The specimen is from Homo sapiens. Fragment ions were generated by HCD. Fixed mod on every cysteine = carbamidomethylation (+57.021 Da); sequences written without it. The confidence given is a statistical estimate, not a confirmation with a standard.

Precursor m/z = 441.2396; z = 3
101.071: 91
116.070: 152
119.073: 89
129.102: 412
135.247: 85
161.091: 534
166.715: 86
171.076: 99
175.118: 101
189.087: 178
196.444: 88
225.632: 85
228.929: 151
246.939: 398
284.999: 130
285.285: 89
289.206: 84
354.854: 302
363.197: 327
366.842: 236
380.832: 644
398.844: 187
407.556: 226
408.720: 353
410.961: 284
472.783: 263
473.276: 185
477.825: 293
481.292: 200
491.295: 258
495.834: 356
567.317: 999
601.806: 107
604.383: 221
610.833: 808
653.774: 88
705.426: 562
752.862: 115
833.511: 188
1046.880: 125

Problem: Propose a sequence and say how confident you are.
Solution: TSGDQKTIKSTR
Confidence: 99%
Other contenders: none

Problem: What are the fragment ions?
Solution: 175.118 is y1 +R; 363.197 is y3 +ST; 491.295 is y4 +K; 604.383 is y5 +I; 705.426 is y6 +T; 833.511 is y7 +K; 481.292 is y8 2+ +Q; 567.317 is y10 2+ +GD; 610.833 is y11 2+ +S; 407.556 is y11 3+; 189.087 is b2 +TS; 473.276 is y4-H2O; 472.783 is y8-NH3 2+; 171.076 is b2-H2O; 161.091 is a2; 101.071 is Imm-Q